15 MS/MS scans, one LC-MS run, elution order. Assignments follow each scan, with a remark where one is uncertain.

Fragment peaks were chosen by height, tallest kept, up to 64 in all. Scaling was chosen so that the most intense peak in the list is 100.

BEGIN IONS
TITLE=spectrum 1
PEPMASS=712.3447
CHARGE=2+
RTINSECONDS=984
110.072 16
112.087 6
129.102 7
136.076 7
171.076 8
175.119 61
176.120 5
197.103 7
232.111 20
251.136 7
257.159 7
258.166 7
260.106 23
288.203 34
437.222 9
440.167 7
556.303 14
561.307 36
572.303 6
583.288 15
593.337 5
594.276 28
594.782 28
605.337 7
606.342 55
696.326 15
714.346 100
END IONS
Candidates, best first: unassigned

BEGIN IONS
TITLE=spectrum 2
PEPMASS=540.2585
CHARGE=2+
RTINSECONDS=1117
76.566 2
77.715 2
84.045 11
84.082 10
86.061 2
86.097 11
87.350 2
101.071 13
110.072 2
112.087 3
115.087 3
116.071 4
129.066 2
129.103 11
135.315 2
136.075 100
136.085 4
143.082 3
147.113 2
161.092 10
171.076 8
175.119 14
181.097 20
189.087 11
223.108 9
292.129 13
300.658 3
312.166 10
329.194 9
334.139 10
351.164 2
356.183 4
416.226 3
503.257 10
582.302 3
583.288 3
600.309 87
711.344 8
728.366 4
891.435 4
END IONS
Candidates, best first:
1. TSYQPSSPGR (confident)
Peak annotations:
175.119,y1
329.194,y3
416.226,y4
503.257,y5
600.309,y6
300.658,y6²⁺
728.366,y7
891.435,y8
189.087,b2
312.166,y3-NH3
582.302,y6-H2O
583.288,y6-NH3
711.344,y7-NH3
171.076,b2-H2O
334.139,b3-H2O
161.092,a2
292.129,internal YQ
84.045,immonium Q-NH3
101.071,immonium Q
112.087,immonium R-NH3
136.075,immonium Y

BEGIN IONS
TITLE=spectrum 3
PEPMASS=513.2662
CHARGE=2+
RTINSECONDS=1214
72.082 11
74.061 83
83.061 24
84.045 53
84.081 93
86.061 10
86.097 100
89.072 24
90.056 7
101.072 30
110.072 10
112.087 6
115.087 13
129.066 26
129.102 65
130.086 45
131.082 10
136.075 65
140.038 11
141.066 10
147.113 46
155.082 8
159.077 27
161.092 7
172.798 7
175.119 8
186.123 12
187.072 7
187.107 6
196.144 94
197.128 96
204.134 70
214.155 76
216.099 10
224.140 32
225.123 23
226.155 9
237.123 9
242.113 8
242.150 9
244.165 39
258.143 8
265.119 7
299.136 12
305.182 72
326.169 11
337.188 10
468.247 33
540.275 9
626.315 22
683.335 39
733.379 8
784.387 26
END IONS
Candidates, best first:
1. QLTGGTYTGK (confident)
Peak annotations:
147.113,y1
204.134,y2
305.182,y3
468.247,y4
626.315,y6
683.335,y7
784.387,y8
242.150,b2
129.102,y1-H2O
130.086,y1-NH3
186.123,y2-H2O
187.107,y2-NH3
224.140,b2-H2O
225.123,b2-NH3
326.169,b3-NH3
540.275,b6-H2O
101.072,a1
214.155,a2
131.082,internal TG-CO
141.066,internal TG-H2O
159.077,internal TG
216.099,internal TGG
237.123,internal TY-CO
265.119,internal TY
74.061,immonium T
84.045,immonium Q-NH3
84.081,immonium K-NH3
86.097,immonium L/I
136.075,immonium Y

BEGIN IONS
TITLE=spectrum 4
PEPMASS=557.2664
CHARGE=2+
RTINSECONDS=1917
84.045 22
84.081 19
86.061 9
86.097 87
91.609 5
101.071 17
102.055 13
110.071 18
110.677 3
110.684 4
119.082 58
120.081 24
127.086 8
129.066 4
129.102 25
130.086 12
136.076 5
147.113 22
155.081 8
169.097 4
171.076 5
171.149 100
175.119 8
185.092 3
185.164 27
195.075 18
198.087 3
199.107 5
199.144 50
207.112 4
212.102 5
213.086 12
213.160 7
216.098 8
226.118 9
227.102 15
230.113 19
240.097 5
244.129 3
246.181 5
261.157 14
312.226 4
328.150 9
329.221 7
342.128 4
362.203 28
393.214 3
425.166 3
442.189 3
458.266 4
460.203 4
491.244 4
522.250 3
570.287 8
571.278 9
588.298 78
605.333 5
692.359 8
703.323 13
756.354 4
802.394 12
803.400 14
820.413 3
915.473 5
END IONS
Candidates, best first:
1. TQQSFEM[+15.9949]VK (probable)
Peak annotations:
147.113,y1
246.181,y2
393.214,y3
522.250,y4
756.354,y6
230.113,b2
129.102,y1-H2O
130.086,y1-NH3
692.359,y6-CH4SO
820.413,y7-CH4SO
212.102,b2-H2O
213.086,b2-NH3
84.045,immonium E-H2O
84.081,immonium K-NH3
101.071,immonium Q
102.055,immonium E
120.081,immonium F
Probable co-eluting peptide: VVIVDPETNK (2+, m/z 557.31): b2 199.144, y2 261.157, b3 312.226, y3 362.203, y4 491.244, y5 588.298, y6 703.323, y7 802.394, y8 915.473

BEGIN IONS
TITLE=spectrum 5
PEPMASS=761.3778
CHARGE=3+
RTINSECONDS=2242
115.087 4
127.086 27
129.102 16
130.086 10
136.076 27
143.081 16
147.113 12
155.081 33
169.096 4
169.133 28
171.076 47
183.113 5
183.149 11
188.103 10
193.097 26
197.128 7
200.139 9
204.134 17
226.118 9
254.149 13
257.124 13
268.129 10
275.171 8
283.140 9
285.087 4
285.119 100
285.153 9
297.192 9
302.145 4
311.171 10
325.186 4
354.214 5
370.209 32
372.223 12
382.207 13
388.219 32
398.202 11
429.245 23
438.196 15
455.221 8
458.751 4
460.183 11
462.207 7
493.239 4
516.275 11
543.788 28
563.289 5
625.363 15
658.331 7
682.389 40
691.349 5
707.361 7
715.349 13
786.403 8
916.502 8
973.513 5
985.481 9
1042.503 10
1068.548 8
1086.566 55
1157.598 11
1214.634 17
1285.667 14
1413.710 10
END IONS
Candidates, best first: unassigned

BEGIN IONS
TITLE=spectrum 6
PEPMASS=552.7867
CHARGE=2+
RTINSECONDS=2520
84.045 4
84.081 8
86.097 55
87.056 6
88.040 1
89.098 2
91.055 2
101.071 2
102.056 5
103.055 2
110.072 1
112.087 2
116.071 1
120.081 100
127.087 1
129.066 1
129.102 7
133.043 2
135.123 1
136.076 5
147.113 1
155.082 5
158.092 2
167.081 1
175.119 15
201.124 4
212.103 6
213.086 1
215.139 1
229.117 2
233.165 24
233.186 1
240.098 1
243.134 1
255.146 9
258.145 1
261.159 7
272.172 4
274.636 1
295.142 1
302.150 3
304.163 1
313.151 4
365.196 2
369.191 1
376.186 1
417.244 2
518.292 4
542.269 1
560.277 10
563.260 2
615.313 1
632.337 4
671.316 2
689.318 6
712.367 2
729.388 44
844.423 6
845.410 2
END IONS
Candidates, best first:
1. FLDPNTLER (confident)
Peak annotations:
175.119,y1
304.163,y2
417.244,y3
518.292,y4
632.337,y5
729.388,y6
365.196,y6²⁺
844.423,y7
261.159,b2
376.186,b3
158.092,y1-NH3
615.313,y5-NH3
712.367,y6-NH3
233.165,a2
201.124,internal LD-CO
212.103,internal PN
213.086,internal DP
215.139,internal TL
229.117,internal LD
243.134,internal LE
295.142,internal PNT-H2O
313.151,internal PNT
84.045,immonium E-H2O
86.097,immonium L/I
87.056,immonium N
88.040,immonium D
102.056,immonium E
112.087,immonium R-NH3
120.081,immonium F

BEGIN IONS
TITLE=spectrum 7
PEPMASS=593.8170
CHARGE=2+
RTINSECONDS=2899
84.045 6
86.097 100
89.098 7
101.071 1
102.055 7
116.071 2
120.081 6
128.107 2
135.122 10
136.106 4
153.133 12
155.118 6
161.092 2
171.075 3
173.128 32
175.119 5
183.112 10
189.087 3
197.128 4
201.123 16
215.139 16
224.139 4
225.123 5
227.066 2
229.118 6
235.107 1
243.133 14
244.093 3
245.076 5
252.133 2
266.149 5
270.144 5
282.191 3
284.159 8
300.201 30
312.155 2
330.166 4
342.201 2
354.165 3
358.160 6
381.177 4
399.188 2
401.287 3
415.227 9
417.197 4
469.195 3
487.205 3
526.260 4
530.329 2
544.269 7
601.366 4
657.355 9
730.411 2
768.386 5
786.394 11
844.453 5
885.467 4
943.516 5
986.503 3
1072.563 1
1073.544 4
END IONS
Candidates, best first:
1. TVSEMHTILR (probable)
Peak annotations:
175.119,y1
401.287,y3
986.503,y8
201.123,b2
417.197,b4
183.112,b2-H2O
270.144,b3-H2O
399.188,b4-H2O
173.128,a2
84.045,immonium E-H2O
86.097,immonium L/I
102.055,immonium E
Probable co-eluting peptide: LEVNEAELLR (2+, m/z 593.33): b2 243.133, b3 342.201, y4 530.329, y5 601.366, y6 730.411, y7 844.453, y8 943.516, y9 1072.563

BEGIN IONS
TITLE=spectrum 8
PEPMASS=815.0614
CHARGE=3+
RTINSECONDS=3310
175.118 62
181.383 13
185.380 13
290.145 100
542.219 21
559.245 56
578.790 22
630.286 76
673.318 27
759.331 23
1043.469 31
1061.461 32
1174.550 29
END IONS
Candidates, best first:
1. FPEDLAQQNLIISNTEAPGDDR (probable)
Peak annotations:
175.118,y1
290.145,y2
559.245,y5
630.286,y6
759.331,y7
1061.461,y10
1174.550,y11
673.318,b6
1043.469,b9
542.219,y5-NH3

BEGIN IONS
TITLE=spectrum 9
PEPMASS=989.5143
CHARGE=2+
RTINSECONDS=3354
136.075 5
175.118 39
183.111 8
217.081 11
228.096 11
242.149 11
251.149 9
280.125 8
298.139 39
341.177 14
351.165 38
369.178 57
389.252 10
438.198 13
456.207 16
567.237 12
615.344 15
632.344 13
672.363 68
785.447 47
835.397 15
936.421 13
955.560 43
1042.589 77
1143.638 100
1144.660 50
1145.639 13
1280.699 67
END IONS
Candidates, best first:
1. [-17.0265]-QVSASELHTSGILGPETLR (confident)
Peak annotations:
175.118,y1
389.252,y3
615.344,y5
672.363,y6
785.447,y7
955.560,y9
1042.589,y10
1143.638,y11
1280.699,y12
298.139,b3
369.178,b4
456.207,b5
835.397,b8
632.344,y12-NH3²⁺
280.125,b3-H2O
351.165,b4-H2O
438.198,b5-H2O
567.237,b6-H2O
183.111,a2
217.081,internal SE
251.149,internal LH

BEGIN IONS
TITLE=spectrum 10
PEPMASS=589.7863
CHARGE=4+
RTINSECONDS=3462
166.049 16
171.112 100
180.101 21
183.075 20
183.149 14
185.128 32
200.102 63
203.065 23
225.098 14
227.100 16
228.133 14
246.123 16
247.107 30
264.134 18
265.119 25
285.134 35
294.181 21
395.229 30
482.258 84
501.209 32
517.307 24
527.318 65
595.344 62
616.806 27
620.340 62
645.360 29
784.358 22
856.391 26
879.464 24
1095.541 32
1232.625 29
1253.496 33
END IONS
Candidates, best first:
1. VALAQYSDEFHSEFHLSTFK (probable)
Peak annotations:
294.181,y2
395.229,y3
482.258,y4
595.344,y5
879.464,y7
1095.541,y9
1232.625,y10
616.806,y10²⁺
171.112,b2
501.209,internal EFHS

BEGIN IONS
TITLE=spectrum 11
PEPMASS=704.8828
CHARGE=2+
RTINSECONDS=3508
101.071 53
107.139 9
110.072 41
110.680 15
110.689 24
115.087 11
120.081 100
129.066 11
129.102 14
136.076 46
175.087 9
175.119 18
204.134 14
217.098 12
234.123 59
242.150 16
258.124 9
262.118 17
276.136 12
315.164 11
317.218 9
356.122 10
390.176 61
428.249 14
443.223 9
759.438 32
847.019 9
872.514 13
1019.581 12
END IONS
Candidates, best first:
1. NFQFIGGSLQIGK (confident)
Peak annotations:
204.134,y2
317.218,y3
759.438,y8
872.514,y9
1019.581,y10
262.118,b2
390.176,b3
129.102,y1-H2O
428.249,y4-NH3
234.123,a2
242.150,internal LQ
315.164,internal IGGS
101.071,immonium Q
120.081,immonium F

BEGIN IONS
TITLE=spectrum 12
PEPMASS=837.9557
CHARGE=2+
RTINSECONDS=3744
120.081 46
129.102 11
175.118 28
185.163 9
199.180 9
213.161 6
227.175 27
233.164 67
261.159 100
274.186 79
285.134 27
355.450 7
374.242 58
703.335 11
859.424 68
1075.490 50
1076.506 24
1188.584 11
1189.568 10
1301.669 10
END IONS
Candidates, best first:
1. FLILITDGVAQDDVR (confident)
Peak annotations:
175.118,y1
274.186,y2
703.335,y6
859.424,y8
1075.490,y10
1188.584,y11
1301.669,y12
261.159,b2
374.242,b3
233.164,a2
199.180,internal LI-CO
227.175,internal LI
120.081,immonium F

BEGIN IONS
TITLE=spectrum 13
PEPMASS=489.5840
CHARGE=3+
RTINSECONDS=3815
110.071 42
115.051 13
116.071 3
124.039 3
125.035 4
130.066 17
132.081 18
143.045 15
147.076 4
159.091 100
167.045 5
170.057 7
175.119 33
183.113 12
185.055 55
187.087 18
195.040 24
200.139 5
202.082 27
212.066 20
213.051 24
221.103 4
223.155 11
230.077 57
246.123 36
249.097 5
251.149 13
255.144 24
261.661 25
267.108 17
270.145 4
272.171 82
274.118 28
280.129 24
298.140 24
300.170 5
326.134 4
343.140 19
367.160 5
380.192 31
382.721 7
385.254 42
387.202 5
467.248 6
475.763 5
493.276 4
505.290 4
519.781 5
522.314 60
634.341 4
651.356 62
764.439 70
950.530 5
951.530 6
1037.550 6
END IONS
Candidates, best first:
1. DNLSSWLEHLPR (confident)
Peak annotations:
175.119,y1
272.171,y2
385.254,y3
522.314,y4
261.661,y4²⁺
651.356,y5
764.439,y6
382.721,y6²⁺
475.763,y7²⁺
1037.550,y8
230.077,b2
255.144,y2-NH3
505.290,y4-NH3
467.248,y7-NH3²⁺
212.066,b2-H2O
213.051,b2-NH3
326.134,b3-NH3
202.082,a2
223.155,internal HL-CO
246.123,internal SW-CO
249.097,internal EH-H2O
251.149,internal HL
267.108,internal EH
274.118,internal SW
300.170,internal WL
380.192,internal LEH
387.202,internal SWL
493.276,internal LEHL
110.071,immonium H
159.091,immonium W

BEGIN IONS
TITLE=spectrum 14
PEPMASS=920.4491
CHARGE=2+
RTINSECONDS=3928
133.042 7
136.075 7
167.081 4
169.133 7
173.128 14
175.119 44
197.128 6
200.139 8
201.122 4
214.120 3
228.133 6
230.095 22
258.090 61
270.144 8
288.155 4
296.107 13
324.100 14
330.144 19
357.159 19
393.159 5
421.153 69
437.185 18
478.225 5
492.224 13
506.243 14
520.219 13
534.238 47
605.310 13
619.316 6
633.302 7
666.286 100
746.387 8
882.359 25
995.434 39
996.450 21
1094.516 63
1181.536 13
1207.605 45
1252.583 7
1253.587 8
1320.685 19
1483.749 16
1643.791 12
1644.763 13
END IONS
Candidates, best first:
1. VPC[+57.0215]YLIVLTDGMSTDR (confident)
Peak annotations:
175.119,y1
478.225,y4
666.286,y6
882.359,y8
995.434,y9
1094.516,y10
1207.605,y11
1320.685,y12
1483.749,y13
1643.791,y14
197.128,b2
357.159,b3
520.219,b4
633.302,b5
746.387,b6
169.133,a2
492.224,a4
605.310,a5
230.095,internal PC[+57.0215]-CO
258.090,internal PC[+57.0215]
296.107,internal C[+57.0215]Y-CO
324.100,internal C[+57.0215]Y
421.153,internal PC[+57.0215]Y
437.185,internal C[+57.0215]YL
534.238,internal PC[+57.0215]YL
133.042,immonium C(cam)
136.075,immonium Y

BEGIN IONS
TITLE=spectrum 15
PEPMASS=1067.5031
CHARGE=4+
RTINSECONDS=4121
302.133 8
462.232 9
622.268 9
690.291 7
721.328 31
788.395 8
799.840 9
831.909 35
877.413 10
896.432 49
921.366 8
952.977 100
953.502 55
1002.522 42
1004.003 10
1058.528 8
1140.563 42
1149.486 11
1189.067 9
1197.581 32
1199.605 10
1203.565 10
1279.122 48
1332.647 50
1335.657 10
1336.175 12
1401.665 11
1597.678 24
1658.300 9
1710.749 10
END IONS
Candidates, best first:
1. VEDENDNHPVFTEAIYNFEVLESSRPGTTVGVVC[+57.0215]ATDR (probable)
Peak annotations:
462.232,y4
622.268,y5
721.328,y6
877.413,y8
1332.647,y13
788.395,y15²⁺
831.909,y16²⁺
896.432,y17²⁺
952.977,y18²⁺
1002.522,y19²⁺
1140.563,y21²⁺
1197.581,y22²⁺
1279.122,y23²⁺
1335.657,y24²⁺
1149.486,b10
1597.678,b14
1710.749,b15
1058.528,y20-NH3²⁺
1189.067,y22-NH3²⁺
690.291,b12-H2O²⁺
302.133,internal TEA

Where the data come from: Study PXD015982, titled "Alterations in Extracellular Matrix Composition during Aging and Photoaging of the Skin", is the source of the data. The sample is from Homo sapiens. The study examines how intrinsic aging and photoaging change the proteomic composition of the human dermal extracellular matrix. Skin from six donors in two groups (likely young and aged) was sampled at the hip, the inner arm (sun-protected) and the forearm (sun-exposed). Each sample was split into sequential cellular, soluble ECM and insoluble ECM fractions, which were analysed separately. The peptides result from digestion with trypsin. Data acquired on LTQ Orbitrap Velos.